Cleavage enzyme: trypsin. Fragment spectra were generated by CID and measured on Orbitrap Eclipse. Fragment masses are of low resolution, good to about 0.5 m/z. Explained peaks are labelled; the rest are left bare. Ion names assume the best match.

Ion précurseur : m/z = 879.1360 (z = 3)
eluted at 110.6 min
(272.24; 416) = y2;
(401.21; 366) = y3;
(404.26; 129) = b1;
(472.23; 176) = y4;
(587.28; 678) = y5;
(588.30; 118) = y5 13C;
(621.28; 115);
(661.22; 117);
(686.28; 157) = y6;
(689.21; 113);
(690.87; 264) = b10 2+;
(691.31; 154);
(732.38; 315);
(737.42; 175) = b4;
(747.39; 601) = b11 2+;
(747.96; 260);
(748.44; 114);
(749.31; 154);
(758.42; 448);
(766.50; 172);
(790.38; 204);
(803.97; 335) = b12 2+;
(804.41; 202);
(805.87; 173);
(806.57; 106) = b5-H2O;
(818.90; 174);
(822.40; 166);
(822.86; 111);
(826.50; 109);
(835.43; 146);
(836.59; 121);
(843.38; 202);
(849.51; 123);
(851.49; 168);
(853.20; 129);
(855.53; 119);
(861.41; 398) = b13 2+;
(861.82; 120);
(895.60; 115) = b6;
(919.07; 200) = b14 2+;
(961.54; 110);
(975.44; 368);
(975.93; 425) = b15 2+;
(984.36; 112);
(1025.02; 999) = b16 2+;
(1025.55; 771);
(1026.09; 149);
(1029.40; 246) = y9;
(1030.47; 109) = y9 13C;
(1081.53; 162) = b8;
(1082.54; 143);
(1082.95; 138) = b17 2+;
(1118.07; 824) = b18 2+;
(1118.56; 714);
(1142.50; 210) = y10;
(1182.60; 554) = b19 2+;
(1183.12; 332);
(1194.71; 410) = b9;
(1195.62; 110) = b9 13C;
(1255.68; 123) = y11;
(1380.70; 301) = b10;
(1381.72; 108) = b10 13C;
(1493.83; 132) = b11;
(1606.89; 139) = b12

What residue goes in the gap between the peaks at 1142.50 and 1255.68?
It works out to 113.18, which fits leucine or isoleucine (L/I) (residue mass 113.08).

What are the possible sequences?
[+304.2071]-VVYASAGELWLLDDLVDAEPR (secure, 99%)

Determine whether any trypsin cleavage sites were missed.
The peptide contains none.

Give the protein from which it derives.
Tricorn protease homolog (KY5_2665c, A0A291Q885), residues 251 to 271.

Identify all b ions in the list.
b1, b4, b6, b8, b9, b10, b11, b12, b13, b14, b15, b16, b17, b18 and b19.

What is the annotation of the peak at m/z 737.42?
The ion b4 gives the peak at m/z 737.42; it corresponds to the first 4 residues (VVYA), charge 1+.